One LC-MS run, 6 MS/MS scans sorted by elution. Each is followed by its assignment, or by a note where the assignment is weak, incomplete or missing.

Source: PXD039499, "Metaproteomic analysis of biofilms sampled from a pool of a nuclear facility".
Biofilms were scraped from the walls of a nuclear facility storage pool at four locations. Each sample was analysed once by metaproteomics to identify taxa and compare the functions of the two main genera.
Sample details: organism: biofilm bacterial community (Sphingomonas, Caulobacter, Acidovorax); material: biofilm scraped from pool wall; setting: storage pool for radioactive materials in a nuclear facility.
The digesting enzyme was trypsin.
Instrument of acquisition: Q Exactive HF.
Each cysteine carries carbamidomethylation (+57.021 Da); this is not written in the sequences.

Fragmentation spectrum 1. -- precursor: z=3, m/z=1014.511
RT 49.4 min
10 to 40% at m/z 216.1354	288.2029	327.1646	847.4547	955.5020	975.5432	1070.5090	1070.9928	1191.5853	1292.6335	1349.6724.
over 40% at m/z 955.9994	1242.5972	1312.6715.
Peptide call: SKELTTEIDN[Deamidated]NIEQISSYKSEITELR (60%) or SKELTTEIDNN[Deamidated]IEQISSYKSEITELR (15%) or SKELTTEIDNNIEQ[Deamidated]ISSYKSEITELR (10%)
Peak identities for the leading candidate:
m/z 288.2029: y_2
m/z 847.4547: y_7
m/z 975.5432: y_8
m/z 1312.6715: y_11
m/z 955.5020: y_16²⁺
m/z 1070.5090: y_18²⁺
m/z 1191.5853: y_20²⁺
m/z 1292.6335: y_22²⁺
m/z 216.1354: b_2
m/z 327.1646: b_3-H2O
m/z 955.9994: y_16²⁺ 13C

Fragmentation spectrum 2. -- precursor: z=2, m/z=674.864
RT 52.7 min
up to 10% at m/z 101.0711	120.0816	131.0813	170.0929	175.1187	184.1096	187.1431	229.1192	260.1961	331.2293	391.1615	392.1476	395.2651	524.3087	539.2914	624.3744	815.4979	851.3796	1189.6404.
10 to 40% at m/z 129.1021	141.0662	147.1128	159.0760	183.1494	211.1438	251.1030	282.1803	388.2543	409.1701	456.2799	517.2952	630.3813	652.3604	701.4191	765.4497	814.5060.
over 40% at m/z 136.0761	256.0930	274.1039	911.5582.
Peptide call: GTDYPLALEGALK with an M+1 precursor (99%)
Bonds covered: 11 of 12
Peak identities:
m/z 147.1128: y_1
m/z 260.1961: y_2
m/z 331.2293: y_3
m/z 388.2543: y_4
m/z 517.2952: y_5
m/z 630.3813: y_6
m/z 701.4191: y_7
m/z 814.5060: y_8
m/z 911.5582: y_9
m/z 456.2799: y_9²⁺
m/z 1189.6404: y_11
m/z 159.0760: b_2
m/z 274.1039: b_3
m/z 129.1021: y_1-H2O
m/z 141.0662: b_2-H2O
m/z 256.0930: b_3-H2O
m/z 131.0813: a_2
m/z 183.1494: int. PL-CO
m/z 211.1438: int. PL
m/z 282.1803: int. PLA
m/z 395.2651: int. PLAL
m/z 524.3087: int. PLALE
m/z 136.0761: imm Y

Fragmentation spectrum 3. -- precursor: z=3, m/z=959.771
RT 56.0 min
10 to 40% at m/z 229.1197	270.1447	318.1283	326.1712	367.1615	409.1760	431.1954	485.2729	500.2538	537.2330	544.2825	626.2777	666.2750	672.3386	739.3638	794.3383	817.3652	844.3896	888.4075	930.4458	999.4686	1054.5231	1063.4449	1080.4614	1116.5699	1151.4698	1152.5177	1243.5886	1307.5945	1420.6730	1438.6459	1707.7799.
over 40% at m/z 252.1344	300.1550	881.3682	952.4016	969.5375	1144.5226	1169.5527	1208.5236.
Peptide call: VEAMIQGDPLDPATMVGAQASQEQM[Oxidation]DK with an M+1 precursor (99%)
Bonds covered: 18 of 26
Peak identities:
m/z 409.1760: y_3
m/z 537.2330: y_4
m/z 666.2750: y_5
m/z 794.3383: y_6
m/z 881.3682: y_7
m/z 952.4016: y_8
m/z 1080.4614: y_9
m/z 1208.5236: y_11
m/z 1307.5945: y_12
m/z 1438.6459: y_13
m/z 1707.7799: y_16
m/z 229.1197: b_2
m/z 300.1550: b_3
m/z 431.1954: b_4
m/z 544.2825: b_5
m/z 672.3386: b_6
m/z 844.3896: b_8
m/z 1054.5231: b_10
m/z 1169.5527: b_11
m/z 817.3652: y_7-CH4SO
m/z 888.4075: y_8-CH4SO
m/z 1063.4449: y_9-NH3
m/z 1144.5226: y_11-CH4SO
m/z 1243.5886: y_12-CH4SO
m/z 1152.5177: b_11-NH3
m/z 1420.6730: b_14-H2O
m/z 252.1344: int. PAT-H2O
m/z 270.1447: int. PAT
m/z 326.1712: int. DPL
m/z 500.2538: int. PATMV

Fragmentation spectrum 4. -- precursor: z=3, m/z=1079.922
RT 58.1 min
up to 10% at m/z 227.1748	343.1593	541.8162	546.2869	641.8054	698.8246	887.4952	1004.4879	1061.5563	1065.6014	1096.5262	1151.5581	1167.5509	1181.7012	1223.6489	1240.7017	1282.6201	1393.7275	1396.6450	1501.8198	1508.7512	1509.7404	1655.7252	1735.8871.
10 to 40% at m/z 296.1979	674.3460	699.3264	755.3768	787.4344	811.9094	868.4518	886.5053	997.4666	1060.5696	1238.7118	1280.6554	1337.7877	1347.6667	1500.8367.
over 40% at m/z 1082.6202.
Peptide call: ILPAAAHLSGEYGIDNLYVGVPVVIGANGVEK with an M+2 precursor (99%)
Bonds covered: 16 of 31
Peak identities:
m/z 546.2869: y_5
m/z 674.3460: y_7
m/z 787.4344: y_8
m/z 886.5053: y_9
m/z 1082.6202: y_11
m/z 541.8162: y_11²⁺
m/z 1181.7012: y_12
m/z 1238.7118: y_13
m/z 1337.7877: y_14
m/z 1500.8367: y_15
m/z 227.1748: b_2
m/z 1060.5696: b_11
m/z 1223.6489: b_12
m/z 1280.6554: b_13
m/z 1393.7275: b_14
m/z 1508.7512: b_15
m/z 811.9094: b_16²⁺
m/z 1735.8871: b_17
m/z 868.4518: b_17²⁺
m/z 1065.6014: y_11-NH3
m/z 296.1979: int. VPV
m/z 343.1593: int. IDN

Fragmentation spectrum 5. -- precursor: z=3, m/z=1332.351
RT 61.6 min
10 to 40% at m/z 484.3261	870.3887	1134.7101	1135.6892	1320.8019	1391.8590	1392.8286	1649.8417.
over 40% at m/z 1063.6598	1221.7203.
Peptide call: DIPSVNASIEGDEIVYHDYADISVAVSAPNGLVVPVIR with an M+1 precursor (40%) or DIPSVN[Deamidated]ASIEGDEIVYHDYADISVAVSAPNGLVVPVIR (15%)
Peak identities for the leading candidate:
m/z 484.3261: y_4
m/z 1063.6598: y_10
m/z 1134.7101: y_11
m/z 1221.7203: y_12
m/z 1320.8019: y_13
m/z 1391.8590: y_14

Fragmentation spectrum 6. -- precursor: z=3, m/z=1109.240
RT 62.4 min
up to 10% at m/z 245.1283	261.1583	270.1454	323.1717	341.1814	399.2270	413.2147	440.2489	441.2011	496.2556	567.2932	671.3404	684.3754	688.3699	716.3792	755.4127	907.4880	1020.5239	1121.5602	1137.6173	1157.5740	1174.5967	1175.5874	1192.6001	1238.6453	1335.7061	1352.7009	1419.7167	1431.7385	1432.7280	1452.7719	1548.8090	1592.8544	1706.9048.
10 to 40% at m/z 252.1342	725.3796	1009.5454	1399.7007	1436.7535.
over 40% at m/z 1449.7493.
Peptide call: FIVDNVFNATAPFPATAVPGGTQPYFSGLIGR with an M+1 precursor (90%)
Bonds covered: 11 of 31
Peak identities:
m/z 1009.5454: y_9
m/z 1137.6173: y_10
m/z 1238.6453: y_11
m/z 1352.7009: y_13
m/z 1449.7493: y_14
m/z 725.3796: y_14²⁺
m/z 1548.8090: y_15
m/z 261.1583: b_2
m/z 688.3699: b_6
m/z 1020.5239: b_9
m/z 1121.5602: b_10
m/z 1192.6001: b_11
m/z 1431.7385: y_14-H2O
m/z 1432.7280: y_14-NH3
m/z 716.3792: y_14-H2O²⁺
m/z 671.3404: b_6-NH3
m/z 1174.5967: b_11-H2O
m/z 1175.5874: b_11-NH3
m/z 1419.7167: b_13-NH3
m/z 245.1283: int. PF
m/z 252.1342: int. TAP-H2O
m/z 270.1454: int. TAP
m/z 341.1814: int. ATAP
m/z 440.2489: int. PATAV